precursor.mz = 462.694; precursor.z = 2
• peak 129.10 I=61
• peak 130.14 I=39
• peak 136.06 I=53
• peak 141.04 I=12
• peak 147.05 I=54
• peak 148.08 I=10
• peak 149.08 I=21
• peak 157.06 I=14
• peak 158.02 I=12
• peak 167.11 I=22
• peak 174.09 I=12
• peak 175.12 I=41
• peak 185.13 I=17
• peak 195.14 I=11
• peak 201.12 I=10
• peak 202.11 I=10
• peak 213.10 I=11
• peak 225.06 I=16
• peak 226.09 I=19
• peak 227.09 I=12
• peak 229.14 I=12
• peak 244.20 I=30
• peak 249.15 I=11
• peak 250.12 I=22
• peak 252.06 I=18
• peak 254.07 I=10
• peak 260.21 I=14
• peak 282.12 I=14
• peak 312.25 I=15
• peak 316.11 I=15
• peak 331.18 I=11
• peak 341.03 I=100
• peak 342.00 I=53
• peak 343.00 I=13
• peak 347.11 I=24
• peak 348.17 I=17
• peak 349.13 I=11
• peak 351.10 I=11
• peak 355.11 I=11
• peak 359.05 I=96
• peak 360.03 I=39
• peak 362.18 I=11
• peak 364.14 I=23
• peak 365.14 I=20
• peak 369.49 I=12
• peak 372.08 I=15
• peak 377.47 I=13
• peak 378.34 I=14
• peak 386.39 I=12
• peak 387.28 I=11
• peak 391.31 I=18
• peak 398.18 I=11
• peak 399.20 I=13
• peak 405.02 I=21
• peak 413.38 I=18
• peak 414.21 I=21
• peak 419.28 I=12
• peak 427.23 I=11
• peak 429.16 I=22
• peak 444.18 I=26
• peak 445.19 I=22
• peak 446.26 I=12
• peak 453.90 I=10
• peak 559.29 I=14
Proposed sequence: VANNS(ph)DPK
Assignment confidence: 80%
Other possibilities: NSPNT(ph)SPK (10%)
More than one peptide fits the precursor and some of the fragments.
Measured neutral mass: 923.373 Da
Fragment assignments (first sequence): 147.05 y1; 244.20 y2; 359.05 y3; 399.20 b4; 129.10 y1-H2O; 453.90 precursor-H2O²⁺

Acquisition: Biological source: Mus musculus. The peptides were measured on Orbitrap Fusion Lumos. Fragment masses are of low resolution, good to about 0.5 m/z.